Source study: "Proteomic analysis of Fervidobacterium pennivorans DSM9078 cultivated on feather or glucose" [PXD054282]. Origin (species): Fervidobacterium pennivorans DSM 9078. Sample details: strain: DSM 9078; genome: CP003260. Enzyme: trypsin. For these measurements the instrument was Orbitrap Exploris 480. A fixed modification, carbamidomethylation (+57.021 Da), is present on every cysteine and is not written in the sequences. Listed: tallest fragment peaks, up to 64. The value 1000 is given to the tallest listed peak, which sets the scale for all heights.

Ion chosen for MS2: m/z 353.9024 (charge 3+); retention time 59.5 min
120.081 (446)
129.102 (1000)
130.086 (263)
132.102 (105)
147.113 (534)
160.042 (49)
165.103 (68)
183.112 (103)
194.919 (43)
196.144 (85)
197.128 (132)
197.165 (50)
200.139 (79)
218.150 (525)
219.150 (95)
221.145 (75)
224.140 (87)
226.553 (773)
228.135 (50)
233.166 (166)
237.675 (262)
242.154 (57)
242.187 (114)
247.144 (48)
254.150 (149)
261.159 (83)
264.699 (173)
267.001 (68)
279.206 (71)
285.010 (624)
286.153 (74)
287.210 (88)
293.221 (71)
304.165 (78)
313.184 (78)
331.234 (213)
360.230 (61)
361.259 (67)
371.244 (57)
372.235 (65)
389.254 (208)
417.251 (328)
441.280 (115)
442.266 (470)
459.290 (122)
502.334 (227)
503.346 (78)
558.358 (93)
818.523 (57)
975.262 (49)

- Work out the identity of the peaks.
  147.11 [y(1)]; 218.15 [y(2)]; 331.23 [y(3)]; 459.29 [y(4)]; 558.36 [y(5)]; 818.52 [y(7)]; 242.19 [b(2)]; 389.25 [b(3)]; 502.33 [b(4)]; 129.10 [y(1)-H2O]; 130.09 [y(1)-NH3]; 200.14 [y(2)-H2O]; 441.28 [y(4)-H2O]; 442.27 [y(4)-NH3]; 371.24 [b(3)-H2O]; 361.26 [a(3)]; 313.18 [int(QLA)]; 360.23 [int(FLV)]; 120.08 [F immonium]

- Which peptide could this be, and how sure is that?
  LKFLVQLAK, 99%